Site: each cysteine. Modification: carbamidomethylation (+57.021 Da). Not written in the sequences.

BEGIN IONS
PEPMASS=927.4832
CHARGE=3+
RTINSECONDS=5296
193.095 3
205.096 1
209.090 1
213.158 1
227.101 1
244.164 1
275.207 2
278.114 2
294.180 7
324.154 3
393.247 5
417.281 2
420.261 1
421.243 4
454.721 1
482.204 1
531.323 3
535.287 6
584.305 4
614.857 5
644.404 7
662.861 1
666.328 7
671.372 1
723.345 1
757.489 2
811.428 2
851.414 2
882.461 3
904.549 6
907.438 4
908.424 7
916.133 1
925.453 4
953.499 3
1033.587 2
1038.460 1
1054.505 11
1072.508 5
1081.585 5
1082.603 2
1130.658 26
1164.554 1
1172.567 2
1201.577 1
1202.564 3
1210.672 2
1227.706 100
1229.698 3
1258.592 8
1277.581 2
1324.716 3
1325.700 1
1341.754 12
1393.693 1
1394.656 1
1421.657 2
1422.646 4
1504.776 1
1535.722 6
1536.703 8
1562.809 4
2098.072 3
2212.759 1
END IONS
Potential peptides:
- QPIVNMGQGFFGYNPPEFILNAAKK 99%
Elemental formula: C130H194N32O34S | Monoisotopic mass: 2779.4156 Da | Matched intensity: 83% | Bond coverage: 13 of 24 | Precursor neutral mass: 2779.428 Da | Order taken from the database: Q1-M6, G7-G9, F11-Y13
Assignments: y2 (275.207) | y4 (417.281) | y5 (531.323) | y6 (644.404) | y7 (757.489) | y8 (904.549) | y9 (1033.587) | y10 (1130.658) | y11 (1227.706) | y12 (1341.754) | y12 2+ (671.372) | y19 (2098.072) | b9 (925.453) | b10 (1072.508) | y11-NH3 (1210.672) | y12-NH3 (1324.716) | y12-NH3 2+ (662.861) | b2-NH3 (209.090) | b4-H2O (420.261) | b4-NH3 (421.243) | b5-NH3 (535.287) | b6-NH3 (666.328) | b7-NH3 (723.345) | b8-NH3 (851.414) | b9-H2O (907.438) | b9-NH3 (908.424) | b10-H2O (1054.505) | b11-H2O (1201.577) | b11-NH3 (1202.564) | b12-H2O (1258.592) | b13-H2O (1421.657) | b13-NH3 (1422.646) | b14-H2O (1535.722) | b14-NH3 (1536.703) | int(GF) (205.096) | int(IV) (213.158) | int(PE) (227.101) | int(YN) (278.114) | int(PPE) (324.154) | int(FGYN) (482.204) | int(PPEFI) (584.305)

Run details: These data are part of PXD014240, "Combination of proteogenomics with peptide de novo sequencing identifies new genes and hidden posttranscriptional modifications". Source organism: Sordaria macrospora. Sample details: strain: R19027 (wild type); genotype: wild type; genome: PRJNA391581; material: mycelium; time: 7 days; medium: BMM liquid medium; method: trypsin digestion, pH 8. Digestion: trypsin.